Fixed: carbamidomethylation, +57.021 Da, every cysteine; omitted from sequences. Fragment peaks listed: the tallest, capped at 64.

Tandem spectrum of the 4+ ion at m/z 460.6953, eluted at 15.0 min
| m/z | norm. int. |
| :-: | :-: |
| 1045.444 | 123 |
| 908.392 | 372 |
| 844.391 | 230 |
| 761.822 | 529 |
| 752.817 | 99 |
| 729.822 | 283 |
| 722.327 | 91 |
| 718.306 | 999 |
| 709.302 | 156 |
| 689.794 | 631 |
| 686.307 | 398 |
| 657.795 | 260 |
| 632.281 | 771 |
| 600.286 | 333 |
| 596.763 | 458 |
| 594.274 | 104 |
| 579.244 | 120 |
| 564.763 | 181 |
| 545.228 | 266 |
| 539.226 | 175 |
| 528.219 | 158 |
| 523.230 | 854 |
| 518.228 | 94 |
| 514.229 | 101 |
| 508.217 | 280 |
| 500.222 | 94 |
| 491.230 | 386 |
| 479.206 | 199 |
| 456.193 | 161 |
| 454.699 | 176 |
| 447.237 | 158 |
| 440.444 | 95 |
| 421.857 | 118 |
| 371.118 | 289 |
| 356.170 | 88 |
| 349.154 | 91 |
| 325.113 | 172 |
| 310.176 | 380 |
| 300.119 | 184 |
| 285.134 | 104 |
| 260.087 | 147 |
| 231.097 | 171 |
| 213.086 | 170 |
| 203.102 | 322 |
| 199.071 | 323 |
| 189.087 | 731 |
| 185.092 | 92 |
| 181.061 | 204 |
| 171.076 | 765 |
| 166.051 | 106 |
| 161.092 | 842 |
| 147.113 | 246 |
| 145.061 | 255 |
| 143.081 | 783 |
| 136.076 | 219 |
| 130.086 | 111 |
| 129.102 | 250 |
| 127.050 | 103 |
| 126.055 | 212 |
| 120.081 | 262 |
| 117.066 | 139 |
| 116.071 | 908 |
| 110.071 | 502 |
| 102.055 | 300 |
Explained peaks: 102.06 immonium E; 110.07 immonium H; 117.07 int. SG-CO; 120.08 immonium F; 127.05 int. SG-H2O; 129.10 y1-H2O; 130.09 y1-NH3; 136.08 immonium Y; 145.06 int. SG; 147.11 y1; 161.09 a2; 171.08 b2-H2O; 189.09 b2; 203.10 int. TE-CO; 213.09 int. TE-H2O; 231.10 int. TE; 260.09 int. SGD; 285.13 int. FH; 300.12 b3-H2O; 310.18 y2; 349.15 y8+++; 356.17 int. AFH; 421.86 y10+++; 447.24 y3; 454.70 y7++; 456.19 parent-H2O++++; 479.21 y12+++; 491.23 y8-CH4SO++; 508.22 y13+++; 514.23 y8-H2O++; 523.23 y8++; 564.76 y9-CH4SO++; 594.27 y4; 596.76 y9++; 600.29 y10-CH4SO++; 632.28 y10++; 657.80 y11-CH4SO++; 686.31 y12-CH4SO++; 689.79 y11++; 709.30 y12-H2O++; 718.31 y12++; 722.33 y5; 729.82 y13-CH4SO++; 752.82 y13-H2O++; 761.82 y13++; 844.39 y7-CH4SO; 908.39 y7; 1045.44 y8
Best candidate: STESGDAFHGEQM[Oxidation]HYK, 0.99
Modified residues: oxidation on M13 | Calculated mass: 1838.7530 Da | Precursor mass error: -0.5 ppm | Intensity explained: 78% | Cleavages seen: 13 of 15 | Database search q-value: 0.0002 | Precursor neutral mass: 1838.752 Da | Stretches of unproven order: S1-T2, G10-E11

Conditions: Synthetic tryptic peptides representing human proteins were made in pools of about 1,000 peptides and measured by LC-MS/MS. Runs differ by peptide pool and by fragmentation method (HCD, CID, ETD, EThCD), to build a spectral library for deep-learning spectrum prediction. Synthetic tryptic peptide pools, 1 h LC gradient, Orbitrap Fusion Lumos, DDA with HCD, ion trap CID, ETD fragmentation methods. Recorded for this sample: run type: standard; material: synthetic tryptic peptide pool. Fragmentation was done with HCD. Sample: chemically synthesised peptides.